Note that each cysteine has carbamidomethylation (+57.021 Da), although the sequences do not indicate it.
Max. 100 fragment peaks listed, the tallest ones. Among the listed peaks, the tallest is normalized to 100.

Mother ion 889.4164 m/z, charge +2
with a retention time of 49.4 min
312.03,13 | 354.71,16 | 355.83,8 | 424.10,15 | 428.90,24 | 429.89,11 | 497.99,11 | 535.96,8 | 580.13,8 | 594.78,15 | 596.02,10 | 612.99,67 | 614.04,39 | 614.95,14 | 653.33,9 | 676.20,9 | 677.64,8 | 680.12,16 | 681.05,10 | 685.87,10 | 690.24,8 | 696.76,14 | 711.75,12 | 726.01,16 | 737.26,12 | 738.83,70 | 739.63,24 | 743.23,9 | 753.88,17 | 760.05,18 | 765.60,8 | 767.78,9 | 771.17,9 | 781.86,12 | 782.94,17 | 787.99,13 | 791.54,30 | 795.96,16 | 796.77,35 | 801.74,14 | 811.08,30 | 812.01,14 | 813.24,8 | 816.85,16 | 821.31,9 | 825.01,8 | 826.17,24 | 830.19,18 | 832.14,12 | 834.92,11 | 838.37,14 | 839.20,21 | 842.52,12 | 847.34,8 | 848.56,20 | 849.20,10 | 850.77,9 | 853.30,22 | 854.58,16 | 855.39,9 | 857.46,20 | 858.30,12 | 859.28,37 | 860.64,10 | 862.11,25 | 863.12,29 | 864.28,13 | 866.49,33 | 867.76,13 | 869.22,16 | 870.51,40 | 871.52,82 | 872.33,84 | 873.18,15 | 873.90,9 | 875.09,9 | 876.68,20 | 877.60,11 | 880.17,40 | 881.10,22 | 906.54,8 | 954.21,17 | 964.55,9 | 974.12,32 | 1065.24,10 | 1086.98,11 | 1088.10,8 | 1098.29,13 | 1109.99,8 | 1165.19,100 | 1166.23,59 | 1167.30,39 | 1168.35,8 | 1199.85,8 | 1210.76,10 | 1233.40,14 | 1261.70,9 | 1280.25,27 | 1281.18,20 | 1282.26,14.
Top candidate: ADDPVDPDSSVTYAGLR (confidence 0.99)
PTMs: none; Molecular formula: C75H116N20O30; Mass error: +0.9 ppm; Explained intensity: 26%; Cleavages seen: 8 of 16; Precursor neutral mass: 1776.818 Da
Peak annotations: y11 1165.19, y14++ 738.83, b6 612.99, y11 iso1 1166.23, precursor-H2O++ 880.17, y15++ 796.77, y8 866.49, y12 1280.25, y12 iso1 1281.18, y6 680.12, b11 1098.29, b5 497.99, b8 825.01, y13++ 690.24

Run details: Cleavage enzyme: trypsin. The spectra were recorded with CID fragmentation. Fragment masses are of low resolution, good to about 0.5 m/z.